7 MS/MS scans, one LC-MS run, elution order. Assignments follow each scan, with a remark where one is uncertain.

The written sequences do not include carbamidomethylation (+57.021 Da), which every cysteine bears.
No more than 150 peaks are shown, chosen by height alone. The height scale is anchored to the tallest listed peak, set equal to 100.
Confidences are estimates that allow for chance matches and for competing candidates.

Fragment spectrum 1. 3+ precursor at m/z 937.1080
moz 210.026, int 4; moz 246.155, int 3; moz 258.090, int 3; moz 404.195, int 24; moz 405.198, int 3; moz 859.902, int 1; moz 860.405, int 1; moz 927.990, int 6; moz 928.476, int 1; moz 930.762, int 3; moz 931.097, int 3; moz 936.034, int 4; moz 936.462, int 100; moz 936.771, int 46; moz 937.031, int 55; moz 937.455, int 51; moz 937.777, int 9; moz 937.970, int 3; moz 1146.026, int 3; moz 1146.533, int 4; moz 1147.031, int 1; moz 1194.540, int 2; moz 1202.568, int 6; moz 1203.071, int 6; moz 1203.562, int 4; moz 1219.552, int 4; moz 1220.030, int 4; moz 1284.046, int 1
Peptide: KLQTAESSEDGMRANQPTMTNIPCK picked at isotope +2 (prob. 0.60) or other (prob. 0.40)
Labelled peaks: 404.195 (y3); 1202.568 (b22^2); 1203.071 (b22^2 isotope); 1219.552 (y22^2); 1146.533 (b21^2 isotope); 405.198 (y3 isotope); 930.762 (precursor-NH3^3); 258.090 (int PC); 931.097 (precursor-NH3^3 isotope); 1146.026 (b21^2); 1147.031 (b21^2 2nd isotope); 860.405 (y15^2 isotope); 859.902 (y15^2)

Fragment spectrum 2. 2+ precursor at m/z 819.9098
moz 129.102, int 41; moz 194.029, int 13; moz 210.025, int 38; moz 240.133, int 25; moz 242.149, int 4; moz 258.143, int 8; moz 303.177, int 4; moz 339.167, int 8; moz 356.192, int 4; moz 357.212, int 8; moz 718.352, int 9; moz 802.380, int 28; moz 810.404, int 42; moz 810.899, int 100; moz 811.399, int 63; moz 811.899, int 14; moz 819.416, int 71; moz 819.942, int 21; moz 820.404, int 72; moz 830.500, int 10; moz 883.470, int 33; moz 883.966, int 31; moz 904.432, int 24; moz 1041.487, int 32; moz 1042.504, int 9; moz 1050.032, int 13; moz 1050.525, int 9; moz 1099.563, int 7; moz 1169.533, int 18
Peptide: QLNIQHWNTAEGAR picked at isotope +1 (prob. 0.99)
Elemental formula: C70H108N24O22 | Calculated monoisotopic mass: 1636.8070 Da | Taxon: Pseudomonas putida | Stretches of unproven order: Q1-L2, N8-E11, G12-R14
Labelled peaks: 810.899 (precursor-NH3^2); 819.416 (precursor^2); 811.399 (precursor-NH3^2 isotope); 810.404 (precursor-H2O^2); 1041.487 (y9); 904.432 (y8); 1169.533 (y10); 811.899 (precursor-NH3^2 2nd isotope); 718.352 (y7); 339.167 (b3-NH3); 303.177 (y3); 356.192 (b3); 242.149 (b2)

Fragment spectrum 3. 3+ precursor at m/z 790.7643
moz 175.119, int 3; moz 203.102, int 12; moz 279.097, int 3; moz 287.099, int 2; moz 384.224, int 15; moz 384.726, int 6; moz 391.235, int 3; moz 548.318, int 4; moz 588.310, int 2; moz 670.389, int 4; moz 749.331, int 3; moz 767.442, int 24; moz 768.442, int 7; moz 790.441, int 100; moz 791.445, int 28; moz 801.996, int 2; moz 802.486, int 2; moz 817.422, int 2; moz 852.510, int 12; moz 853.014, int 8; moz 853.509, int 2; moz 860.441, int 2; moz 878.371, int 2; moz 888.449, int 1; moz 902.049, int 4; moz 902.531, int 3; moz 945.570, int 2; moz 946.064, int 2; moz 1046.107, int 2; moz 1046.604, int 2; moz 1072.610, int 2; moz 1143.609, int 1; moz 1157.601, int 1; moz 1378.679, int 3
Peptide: YDSNSVTGLRVPSLLPPDIVAR picked at isotope +1 (prob. 0.90)
Elemental formula: C105H173N29O33 | Calculated monoisotopic mass: 2368.2751 Da | Taxon: Pseudomonas putida | Stretches of unproven order: Y1-D2, S3-N4, G8-L15, P17-A21
Labelled peaks: 767.442 (y7); 384.224 (y7^2); 852.510 (y16^2); 853.014 (y16^2 isotope); 768.442 (y7 isotope); 384.726 (y7^2 isotope); 670.389 (y6); 902.049 (y17^2); 175.119 (y1); 279.097 (b2); 945.570 (y18^2); 1046.604 (y20^2 isotope); 1046.107 (y20^2); 801.996 (y15^2); 853.509 (y16^2 2nd isotope); 946.064 (y18^2 isotope)

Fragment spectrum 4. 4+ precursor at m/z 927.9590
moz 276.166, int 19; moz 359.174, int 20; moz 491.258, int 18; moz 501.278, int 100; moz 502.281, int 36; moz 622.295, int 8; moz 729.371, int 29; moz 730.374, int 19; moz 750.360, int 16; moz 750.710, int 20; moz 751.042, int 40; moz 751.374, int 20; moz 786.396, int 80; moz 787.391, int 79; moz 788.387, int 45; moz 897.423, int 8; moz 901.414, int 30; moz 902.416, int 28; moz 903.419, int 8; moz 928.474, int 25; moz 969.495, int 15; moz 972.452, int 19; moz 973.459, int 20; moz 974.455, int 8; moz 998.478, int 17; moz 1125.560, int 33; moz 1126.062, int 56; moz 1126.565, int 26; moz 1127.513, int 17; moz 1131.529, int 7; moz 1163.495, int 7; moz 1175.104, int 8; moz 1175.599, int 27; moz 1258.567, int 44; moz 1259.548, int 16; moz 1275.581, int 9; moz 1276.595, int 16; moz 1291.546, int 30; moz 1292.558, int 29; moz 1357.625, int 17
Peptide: NDSVGDKVLPISIHGDAAFAGQGVVMETFQMSQTR picked at isotope +3 (prob. 0.50) or NDTVGDKVVPISIHGDAAFAGQGVVMETFQMSQTR picked at isotope +3 (prob. 0.40)
The fragments do not clearly separate these candidates.
Labelled peaks, taking the likeliest candidate: 1126.062 (b23^2 isotope); 1258.567 (y10); 751.042 (b23^3 isotope); 1125.560 (b23^2); 1175.599 (b24^2 isotope); 1126.565 (b23^2 2nd isotope); 751.374 (b23^3 2nd isotope); 750.710 (b23^3); 276.166 (y2); 491.258 (y4); 1127.513 (y9); 998.478 (y8); 1357.625 (y11); 750.360 (y6); 1275.581 (y24-H2O^2); 897.423 (y7); 1175.104 (b24^2); 622.295 (y5)

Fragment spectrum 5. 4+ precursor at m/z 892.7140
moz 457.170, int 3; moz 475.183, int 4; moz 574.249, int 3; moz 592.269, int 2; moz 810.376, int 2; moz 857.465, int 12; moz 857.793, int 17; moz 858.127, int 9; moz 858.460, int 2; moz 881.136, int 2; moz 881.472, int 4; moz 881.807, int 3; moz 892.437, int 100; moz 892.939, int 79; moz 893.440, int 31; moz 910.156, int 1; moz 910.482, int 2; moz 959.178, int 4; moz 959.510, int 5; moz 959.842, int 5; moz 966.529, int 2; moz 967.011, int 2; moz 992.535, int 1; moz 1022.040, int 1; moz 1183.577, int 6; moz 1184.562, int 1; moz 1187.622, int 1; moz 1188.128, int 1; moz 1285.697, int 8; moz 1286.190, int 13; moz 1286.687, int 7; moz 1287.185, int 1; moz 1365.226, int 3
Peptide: EFDTVVFSAPVNTVQGPVKTQFGYHLLEVTSR picked at isotope +2 (prob. 0.60) or other (prob. 0.40)
Labelled peaks: 857.793 (y23^3 isotope); 1286.190 (y23^2 isotope); 857.465 (y23^3); 858.127 (y23^3 2nd isotope); 1285.697 (y23^2); 1286.687 (y23^2 2nd isotope); 959.510 (y26^3 isotope); 959.842 (y26^3 2nd isotope); 475.183 (b4-H2O); 881.472 (y24^3 isotope); 959.178 (y26^3); 574.249 (b5-H2O); 881.807 (y24^3 2nd isotope); 858.460 (y23^3 3rd isotope); 881.136 (y24^3); 966.529 (y17^2); 592.269 (b5); 1187.622 (y21^2); 1022.040 (y18-NH3^2); 1287.185 (y23^2 3rd isotope); 992.535 (b27^3); 910.156 (y25^3); 1188.128 (y21^2 isotope)

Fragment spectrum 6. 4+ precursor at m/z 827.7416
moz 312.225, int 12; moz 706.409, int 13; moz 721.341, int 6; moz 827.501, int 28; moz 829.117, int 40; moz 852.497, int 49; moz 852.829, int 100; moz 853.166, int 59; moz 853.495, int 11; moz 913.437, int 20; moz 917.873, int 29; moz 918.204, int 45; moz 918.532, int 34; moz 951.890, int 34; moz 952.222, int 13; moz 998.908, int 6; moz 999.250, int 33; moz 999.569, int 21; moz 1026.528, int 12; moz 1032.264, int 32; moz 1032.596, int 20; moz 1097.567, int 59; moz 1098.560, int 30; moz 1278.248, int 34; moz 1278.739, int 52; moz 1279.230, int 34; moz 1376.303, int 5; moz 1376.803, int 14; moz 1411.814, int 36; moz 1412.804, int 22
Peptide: LVVAATPVPHAEILELIKPTLAKEGVDLQIK picked at isotope +2 (prob. 0.60) or other (prob. 0.40)
Labelled peaks: 852.829 (y23^3 isotope); 853.166 (y23^3 2nd isotope); 1278.739 (y23^2 isotope); 852.497 (y23^3); 918.204 (y25^3 isotope); 1411.814 (b14); 1278.248 (y23^2); 1279.230 (y23^2 2nd isotope); 918.532 (y25^3 2nd isotope); 999.250 (y28^3 isotope); 917.873 (y25^3); 1376.803 (y25^2 isotope); 706.409 (b14^2); 312.225 (b3); 853.495 (y23^3 3rd isotope); 998.908 (y28^3); 1376.303 (y25^2)

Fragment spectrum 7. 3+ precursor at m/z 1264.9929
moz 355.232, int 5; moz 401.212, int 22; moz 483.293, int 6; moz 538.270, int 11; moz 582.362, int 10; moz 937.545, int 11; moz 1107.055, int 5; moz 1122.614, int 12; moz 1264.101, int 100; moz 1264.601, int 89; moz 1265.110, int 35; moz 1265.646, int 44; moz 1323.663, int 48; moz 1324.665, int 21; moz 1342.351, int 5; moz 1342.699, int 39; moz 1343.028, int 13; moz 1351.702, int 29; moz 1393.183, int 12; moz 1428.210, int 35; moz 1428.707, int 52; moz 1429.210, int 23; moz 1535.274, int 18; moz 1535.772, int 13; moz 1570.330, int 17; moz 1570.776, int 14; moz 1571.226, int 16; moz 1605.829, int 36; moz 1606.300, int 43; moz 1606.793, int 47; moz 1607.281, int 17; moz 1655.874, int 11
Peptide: ILQQVAANVAADCLIATN(deam)TSSLSVTQLAASIEHPER (prob. 0.65) or ILQQVAANVAADCLIATNTSSLSVTQLAASIEHPER picked at isotope +1 (prob. 0.10) or other (prob. 0.25)
The 1 Da shift has two readings: isotope or deamidation.
Labelled peaks, taking the likeliest candidate: 1606.793 (y31^2 isotope); 1606.300 (y31^2); 1351.702 (y12); 401.212 (y3); 1535.274 (y29^2); 1570.776 (y30^2); 1535.772 (y29^2 isotope); 1393.183 (y26^2); 538.270 (y4); 937.545 (b9); 582.362 (b5); 483.293 (b4); 355.232 (b3); 1107.055 (y21^2)

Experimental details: Sample: Pseudomonas putida KT2440. Conditions of this sample: strain: PaW85 (KT2440 isogenic); material: whole cells; genotype: truA deletion; medium: M9 glucose + casamino acids; time: mid-log phase. The proteins had been digested by trypsin. The instrument was LTQ Orbitrap XL.